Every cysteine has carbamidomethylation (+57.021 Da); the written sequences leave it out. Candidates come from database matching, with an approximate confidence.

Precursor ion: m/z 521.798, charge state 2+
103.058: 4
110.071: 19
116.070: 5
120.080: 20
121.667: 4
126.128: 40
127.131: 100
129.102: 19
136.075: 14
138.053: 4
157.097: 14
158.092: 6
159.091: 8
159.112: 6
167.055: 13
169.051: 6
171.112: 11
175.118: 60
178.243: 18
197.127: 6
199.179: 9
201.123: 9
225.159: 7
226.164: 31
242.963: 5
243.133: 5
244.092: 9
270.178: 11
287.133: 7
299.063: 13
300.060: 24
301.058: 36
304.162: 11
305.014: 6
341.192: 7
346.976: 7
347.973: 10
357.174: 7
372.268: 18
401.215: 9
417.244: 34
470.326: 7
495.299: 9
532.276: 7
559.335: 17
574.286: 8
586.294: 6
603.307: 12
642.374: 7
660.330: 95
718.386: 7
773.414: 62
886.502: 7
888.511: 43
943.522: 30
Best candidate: VGLLGADLER
Estimated probability: 0.99
Modified residues: none; Elemental formula: C45H79N13O15; Monoisotopic mass: 1041.5819 Da; Cleavages seen: 9 of 9; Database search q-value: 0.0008; Source protein: Tricorn protease homolog (KCV87_17235, A0AA45LCN2); Organism: Actinosynnema pretiosum
Matched peaks: 129.102 = a2; 157.097 = b2; 158.092 = y1-NH3; 175.118 = y1; 244.092 = int. GAD; 270.178 = b3; 287.133 = y2-NH3; 304.162 = y2; 357.174 = int. LGAD; 417.244 = y3; 532.276 = y4; 603.307 = y5; 660.330 = y6; 773.414 = y7; 886.502 = y8; 943.522 = y9

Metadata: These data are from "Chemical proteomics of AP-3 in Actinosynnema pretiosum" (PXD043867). The sample was obtained from Actinosynnema pretiosum. The digesting enzyme was trypsin. Precursors were fragmented using HCD; instrument: Orbitrap Fusion Lumos.